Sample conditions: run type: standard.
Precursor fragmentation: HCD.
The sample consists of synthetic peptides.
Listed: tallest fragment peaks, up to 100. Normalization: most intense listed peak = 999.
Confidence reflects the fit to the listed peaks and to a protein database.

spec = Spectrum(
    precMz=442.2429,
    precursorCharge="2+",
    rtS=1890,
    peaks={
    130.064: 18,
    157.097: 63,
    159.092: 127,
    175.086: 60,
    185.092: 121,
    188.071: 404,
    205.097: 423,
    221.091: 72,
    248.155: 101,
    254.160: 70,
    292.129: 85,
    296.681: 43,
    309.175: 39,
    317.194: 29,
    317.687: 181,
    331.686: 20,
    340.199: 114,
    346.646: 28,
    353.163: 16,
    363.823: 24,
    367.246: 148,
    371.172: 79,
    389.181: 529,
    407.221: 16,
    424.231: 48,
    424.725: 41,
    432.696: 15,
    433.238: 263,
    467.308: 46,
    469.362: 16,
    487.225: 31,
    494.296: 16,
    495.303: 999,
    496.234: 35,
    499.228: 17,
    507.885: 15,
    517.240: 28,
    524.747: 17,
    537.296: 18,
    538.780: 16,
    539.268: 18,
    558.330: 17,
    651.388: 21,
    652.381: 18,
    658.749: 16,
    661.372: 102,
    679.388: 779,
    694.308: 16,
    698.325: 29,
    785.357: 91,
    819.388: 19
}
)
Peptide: RPIQPSW [99%]
Chemical formula: C41H62N12O10
Theoretical neutral mass: 882.4712 Da
Precursor mass error: +0.1 ppm
Intensity explained: 75%
Bond coverage: 5 of 6
Measured neutral mass: 882.471 Da
Order taken from the database: R1-P2
Peak identities: [(205.097, "y_1"), (292.129, "y_2"), (389.181, "y_3"), (517.240, "y_4"), (254.160, "b_2"), (367.246, "b_3"), (495.303, "b_4"), (248.155, "b_4^2+"), (296.681, "b_5^2+"), (679.388, "b_6"), (340.199, "b_6^2+"), (371.172, "y_3-18"), (499.228, "y_4-18"), (661.372, "b_6-18"), (331.686, "b_6-17^2+"), (467.308, "a_4"), (433.238, "prec-18^2+"), (157.097, "internal PS-28"), (185.092, "internal PS"), (159.092, "Imm-W")]